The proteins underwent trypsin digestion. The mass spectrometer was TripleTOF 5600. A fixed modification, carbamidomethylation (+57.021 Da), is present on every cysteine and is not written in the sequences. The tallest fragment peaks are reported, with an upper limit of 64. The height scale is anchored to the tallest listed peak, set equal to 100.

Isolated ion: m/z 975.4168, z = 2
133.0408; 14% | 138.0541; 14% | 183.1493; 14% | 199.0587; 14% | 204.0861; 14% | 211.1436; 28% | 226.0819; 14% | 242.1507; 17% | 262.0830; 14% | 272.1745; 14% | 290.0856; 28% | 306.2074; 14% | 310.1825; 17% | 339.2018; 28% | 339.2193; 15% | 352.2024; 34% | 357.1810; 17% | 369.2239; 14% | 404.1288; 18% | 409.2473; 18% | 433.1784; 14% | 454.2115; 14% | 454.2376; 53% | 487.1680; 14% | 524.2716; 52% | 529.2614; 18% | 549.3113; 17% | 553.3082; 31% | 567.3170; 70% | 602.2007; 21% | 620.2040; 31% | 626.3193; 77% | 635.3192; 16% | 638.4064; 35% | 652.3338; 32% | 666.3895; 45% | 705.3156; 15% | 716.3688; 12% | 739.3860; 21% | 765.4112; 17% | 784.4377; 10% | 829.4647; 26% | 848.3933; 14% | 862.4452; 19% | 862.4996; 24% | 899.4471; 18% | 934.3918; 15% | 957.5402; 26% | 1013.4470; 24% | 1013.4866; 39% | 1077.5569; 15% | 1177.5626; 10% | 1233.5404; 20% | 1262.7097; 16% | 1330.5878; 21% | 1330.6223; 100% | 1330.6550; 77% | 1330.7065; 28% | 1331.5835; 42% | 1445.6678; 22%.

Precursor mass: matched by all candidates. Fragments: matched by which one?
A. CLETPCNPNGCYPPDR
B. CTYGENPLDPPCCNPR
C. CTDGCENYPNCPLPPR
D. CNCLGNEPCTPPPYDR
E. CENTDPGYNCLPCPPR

Choice E, CENTDPGYNCLPCPPR. Ion types: b and y; matched: 0 for A, 2 for B, 4 for C, 0 for D and 11 for E.

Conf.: 0.99
Ion assignments: {"a1+": 133.0408, "a2+": 262.0830, "y2+": 272.1745, "b2+": 290.0856, "y3-NH3+": 352.2024, "y3+": 369.2239, "b3+": 404.1288, "internal DPGY": 433.1784, "b4-H2O+": 487.1680, "y4+": 529.2614, "b5-H2O+": 602.2007, "b5+": 620.2040, "y5+": 626.3193, "y6+": 739.3860, "y7+": 899.4471, "y8+": 1013.4470, "y10+": 1233.5404, "y11+": 1330.5878, "y12+": 1445.6678}